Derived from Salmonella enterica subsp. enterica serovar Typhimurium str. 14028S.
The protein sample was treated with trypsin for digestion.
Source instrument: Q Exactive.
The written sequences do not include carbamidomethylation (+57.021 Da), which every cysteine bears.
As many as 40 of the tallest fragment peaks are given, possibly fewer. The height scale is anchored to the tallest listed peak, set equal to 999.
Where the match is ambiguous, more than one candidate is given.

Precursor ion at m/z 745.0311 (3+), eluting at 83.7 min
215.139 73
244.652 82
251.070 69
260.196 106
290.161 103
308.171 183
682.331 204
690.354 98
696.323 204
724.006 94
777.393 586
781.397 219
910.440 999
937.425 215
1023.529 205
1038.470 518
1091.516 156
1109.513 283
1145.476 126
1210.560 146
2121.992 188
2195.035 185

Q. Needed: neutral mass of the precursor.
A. First m/z − 1.00728, then × 3: 2232.071 Da.

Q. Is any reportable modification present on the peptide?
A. No reportable modification.

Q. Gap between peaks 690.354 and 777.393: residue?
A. The match is serine (S): gap 87.039, residue mass 87.032.

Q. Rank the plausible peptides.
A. GIHPNYVEITATCSCGNVIK
Est. probability: 99%
Competing matches: -

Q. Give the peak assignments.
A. [(215.139, "internal IT"), (260.196, "y2"), (290.161, "b3-H2O"), (308.171, "b3"), (682.331, "b6"), (690.354, "y6"), (777.393, "y7"), (781.397, "b7"), (910.440, "b8"), (937.425, "y8"), (1023.529, "b9"), (1038.470, "y9"), (1109.513, "y10"), (1210.560, "y11")]

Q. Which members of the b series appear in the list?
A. b3, b6, b7, b8 and b9.

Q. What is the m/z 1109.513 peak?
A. m/z 1109.513 is labelled y10, which refers to the last 10 residues (ATCSCGNVIK), charge 1+.